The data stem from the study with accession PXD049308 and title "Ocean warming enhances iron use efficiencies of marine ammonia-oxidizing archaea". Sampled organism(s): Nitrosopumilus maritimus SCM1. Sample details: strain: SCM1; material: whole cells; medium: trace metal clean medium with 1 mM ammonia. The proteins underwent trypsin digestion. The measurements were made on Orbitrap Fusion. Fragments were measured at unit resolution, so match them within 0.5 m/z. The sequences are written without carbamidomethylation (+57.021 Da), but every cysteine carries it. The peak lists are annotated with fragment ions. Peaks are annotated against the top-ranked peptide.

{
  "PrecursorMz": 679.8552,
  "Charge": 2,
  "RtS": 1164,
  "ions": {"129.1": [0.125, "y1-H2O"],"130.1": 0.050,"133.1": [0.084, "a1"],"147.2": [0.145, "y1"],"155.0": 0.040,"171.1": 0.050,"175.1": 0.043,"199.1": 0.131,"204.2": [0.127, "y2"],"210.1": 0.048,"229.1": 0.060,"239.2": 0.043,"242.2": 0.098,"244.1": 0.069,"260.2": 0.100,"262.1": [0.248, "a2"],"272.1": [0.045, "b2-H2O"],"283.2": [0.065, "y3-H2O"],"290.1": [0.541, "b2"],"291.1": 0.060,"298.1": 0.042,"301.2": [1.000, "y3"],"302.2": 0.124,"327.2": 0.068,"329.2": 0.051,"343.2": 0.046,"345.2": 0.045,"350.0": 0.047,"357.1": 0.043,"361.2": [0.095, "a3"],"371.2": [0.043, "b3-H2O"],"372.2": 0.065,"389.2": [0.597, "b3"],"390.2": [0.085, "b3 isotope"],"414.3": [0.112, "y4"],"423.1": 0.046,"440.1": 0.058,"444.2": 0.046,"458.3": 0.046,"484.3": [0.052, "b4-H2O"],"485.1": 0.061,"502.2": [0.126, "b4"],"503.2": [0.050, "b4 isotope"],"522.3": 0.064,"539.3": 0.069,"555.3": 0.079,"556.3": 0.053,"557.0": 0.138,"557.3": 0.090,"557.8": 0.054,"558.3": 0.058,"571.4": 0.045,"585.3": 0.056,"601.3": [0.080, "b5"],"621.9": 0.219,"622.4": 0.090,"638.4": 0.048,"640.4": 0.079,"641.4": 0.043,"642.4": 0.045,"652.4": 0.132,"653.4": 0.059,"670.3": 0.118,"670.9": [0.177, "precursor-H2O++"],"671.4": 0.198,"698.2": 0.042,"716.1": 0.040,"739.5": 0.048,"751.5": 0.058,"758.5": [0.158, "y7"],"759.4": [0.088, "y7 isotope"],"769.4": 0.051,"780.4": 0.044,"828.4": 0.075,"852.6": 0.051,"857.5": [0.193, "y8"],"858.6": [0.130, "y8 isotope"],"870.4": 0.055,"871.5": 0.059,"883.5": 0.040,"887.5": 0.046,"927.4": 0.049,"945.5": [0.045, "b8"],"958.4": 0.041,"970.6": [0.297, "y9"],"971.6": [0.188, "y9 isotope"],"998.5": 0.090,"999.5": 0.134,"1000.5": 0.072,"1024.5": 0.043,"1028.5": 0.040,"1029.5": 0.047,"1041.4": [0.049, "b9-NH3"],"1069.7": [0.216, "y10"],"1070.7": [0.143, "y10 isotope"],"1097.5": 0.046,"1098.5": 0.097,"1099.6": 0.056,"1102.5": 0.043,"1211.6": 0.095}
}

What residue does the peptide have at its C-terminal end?
Lysine, symbol K.

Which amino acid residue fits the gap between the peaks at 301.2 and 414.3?
Gap of 113.1 observed, consistent with residue mass 113.1 for leucine or isoleucine (L/I).

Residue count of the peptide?
Residues: 12.

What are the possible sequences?
CEVLVNETIPGK [99%]